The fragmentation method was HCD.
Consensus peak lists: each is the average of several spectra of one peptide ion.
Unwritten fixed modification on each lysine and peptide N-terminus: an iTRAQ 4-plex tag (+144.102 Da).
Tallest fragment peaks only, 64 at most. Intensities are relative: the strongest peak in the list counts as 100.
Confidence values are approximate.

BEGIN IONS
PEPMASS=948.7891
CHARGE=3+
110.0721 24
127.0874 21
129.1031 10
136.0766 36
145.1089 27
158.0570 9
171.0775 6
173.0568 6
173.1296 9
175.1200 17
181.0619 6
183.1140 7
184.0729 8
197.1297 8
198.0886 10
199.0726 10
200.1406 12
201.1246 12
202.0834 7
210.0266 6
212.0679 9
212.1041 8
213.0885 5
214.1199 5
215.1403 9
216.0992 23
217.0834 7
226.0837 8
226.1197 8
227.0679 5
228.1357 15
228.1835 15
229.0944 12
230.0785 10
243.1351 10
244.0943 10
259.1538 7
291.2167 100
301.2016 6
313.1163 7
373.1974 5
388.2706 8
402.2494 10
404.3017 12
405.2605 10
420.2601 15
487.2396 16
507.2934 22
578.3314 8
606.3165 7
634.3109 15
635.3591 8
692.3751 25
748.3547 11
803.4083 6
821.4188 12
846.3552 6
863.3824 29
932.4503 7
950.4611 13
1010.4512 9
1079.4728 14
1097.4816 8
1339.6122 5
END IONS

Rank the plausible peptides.
NNNFNDFSLEINTNIEEGGASEK [confident, 99%]

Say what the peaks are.
y1 at 291.2167, b6 at 863.3824, cleaved tag at 145.1089, y6 at 692.3751, internal NT at 216.0992, y3 at 507.2934, b3 at 487.2396, y2 at 420.2601, internal IN at 228.1357, b4 at 634.3109, b8-H2O at 1079.4728, y8 at 950.4611, internal NN at 229.0944, y7 at 821.4188, internal SL at 201.1246, internal IN-CO at 200.1406, b5 at 748.3547, internal LE at 243.1351, internal ND at 230.0785, internal EGG at 244.0943, internal SE-H2O at 199.0726, y2-H2O at 402.2494, internal NT-H2O at 198.0886, internal LE-CO at 215.1403, internal SL-CO at 173.1296, b7 at 1010.4512, internal EGG-H2O at 226.0837, b8 at 1097.4816, y4 at 578.3314, internal SE at 217.0834, internal SL-H2O at 183.1140, a4 at 606.3165, b1 at 259.1538, y8-H2O at 932.4503, internal ND-CO at 202.0834, b6-NH3 at 846.3552, y7-H2O at 803.4083, b10 at 1339.6122, b2 at 373.1974

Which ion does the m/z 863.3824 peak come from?
At m/z 863.3824: b6, corresponding to the first 6 residues (NNNFND), charge 1+.